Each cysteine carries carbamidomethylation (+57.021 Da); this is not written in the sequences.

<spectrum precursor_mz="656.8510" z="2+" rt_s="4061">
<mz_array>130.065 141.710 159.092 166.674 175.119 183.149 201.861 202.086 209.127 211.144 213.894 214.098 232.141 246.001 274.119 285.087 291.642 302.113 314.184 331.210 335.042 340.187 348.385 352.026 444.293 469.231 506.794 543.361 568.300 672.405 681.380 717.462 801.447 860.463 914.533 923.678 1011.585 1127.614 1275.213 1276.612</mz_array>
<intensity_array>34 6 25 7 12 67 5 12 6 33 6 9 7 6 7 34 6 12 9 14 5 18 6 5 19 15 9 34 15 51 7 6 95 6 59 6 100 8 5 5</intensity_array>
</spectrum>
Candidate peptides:
* WDPLEEVIVGR (99%)
Chemical formula: C60H93N15O18
Precursor error: +3.9 ppm
Explained intensity: 75%
Neutral mass: 1311.687 Da
Annotated peaks:
mz,ion
175.119,y1
232.141,y2
331.210,y3
444.293,y4
543.361,y5
672.405,y6
801.447,y7
914.533,y8
1011.585,y9
302.113,b2
314.184,y3-NH3
274.119,a2
183.149,internal PL-CO
211.144,internal PL
340.187,internal PLE
469.231,internal PLEE
568.300,internal PLEEV
681.380,internal PLEEVI
159.092,imm W

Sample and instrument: Taxonomy: Homo sapiens. Recorded for this sample: clinical group: histologically normal; time: adult; material: kidney; extract: basic reversed-phase peptide fractionation; method: basic reversed-phase fractionation, LTQ Orbitrap Velos; fraction: 06. The technique used to fragment the peptides was HCD.